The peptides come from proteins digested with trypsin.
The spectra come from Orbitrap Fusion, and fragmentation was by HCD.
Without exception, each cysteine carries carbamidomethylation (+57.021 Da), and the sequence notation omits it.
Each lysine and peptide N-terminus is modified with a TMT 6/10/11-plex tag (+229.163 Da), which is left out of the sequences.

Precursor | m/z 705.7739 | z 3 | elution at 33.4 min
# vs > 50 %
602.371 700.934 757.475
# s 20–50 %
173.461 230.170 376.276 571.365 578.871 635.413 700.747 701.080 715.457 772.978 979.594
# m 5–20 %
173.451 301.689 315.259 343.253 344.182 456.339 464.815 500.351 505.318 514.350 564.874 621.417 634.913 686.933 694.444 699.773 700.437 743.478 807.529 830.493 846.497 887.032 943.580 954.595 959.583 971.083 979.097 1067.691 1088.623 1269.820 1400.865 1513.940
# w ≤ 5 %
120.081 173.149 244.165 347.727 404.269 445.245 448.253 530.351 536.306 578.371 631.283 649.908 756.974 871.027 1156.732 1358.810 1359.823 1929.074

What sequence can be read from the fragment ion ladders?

The precursor appears at m/z 705.7739 with charge 3+; its neutral mass is 2114.300 Da.

y series, read from the C-terminus, beginning at water plus a proton (19.018):
y1 376.276: +357.258 = K(+229.16)
y2 505.318: +129.042 = E
y3 602.371: +97.053 = P
y4 715.457: +113.086 = L/I
y5 846.497: +131.040 = M
y6 959.583: +113.086 = L/I
y7 1088.623: +129.040 = E
Subtract the last y ion from the whole peptide (MH+): 1026.68 = a gap of unknown composition

Reading from the N-terminal end, the b series starts at a proton (1.007):
b1 343.253: +342.246 = L/I with the terminal +229.16
b2 456.339: +113.086 = L/I
b3 571.365: +115.026 = D
b ion 1156.732: +585.367 = a gap of unknown composition
b ion 1269.820: +113.088 = L/I
b ion 1400.865: +131.045 = M
b ion 1513.940: +113.075 = L/I
Mass difference, last b ion to MH+ minus H2O: 583.36 = a gap of unknown composition

Joining the ladders at b 571.365 and y 1088.623: 456.33 = a gap that may be K(+229.16) + V (this step gives no order)

Result: LLD[gap 456.33]ELMLPEK, incomplete where a mass is shown. Leu and Ile weigh the same, so both are written L.

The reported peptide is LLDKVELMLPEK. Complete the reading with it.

456.33 = K[TMT6plex]V (calculated 456.326)
Calculated mass 2114.299 Da; observed 2114.300 Da.

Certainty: very high
Ions assigned:
* 230.170 = whole tag
* 301.689 = y3^2
* 315.259 = a1
* 343.253 = b1
* 376.276 = y1
* 456.339 = b2
* 464.815 = b4^2
* 505.318 = y2
* 514.350 = b5^2
* 536.306 = y7-NH3^2
* 571.365 = b3
* 578.871 = b6^2
* 602.371 = y3
* 635.413 = b7^2
* 699.773 = p-H2O^3
* 700.934 = b8^2
* 715.457 = y4
* 757.475 = b9^2
* 772.978 = y9^2
* 830.493 = y10^2
* 846.497 = y5
* 887.032 = y11^2
* 959.583 = y6
* 1088.623 = y7
* 1156.732 = b6
* 1269.820 = b7
* 1400.865 = b8
* 1513.940 = b9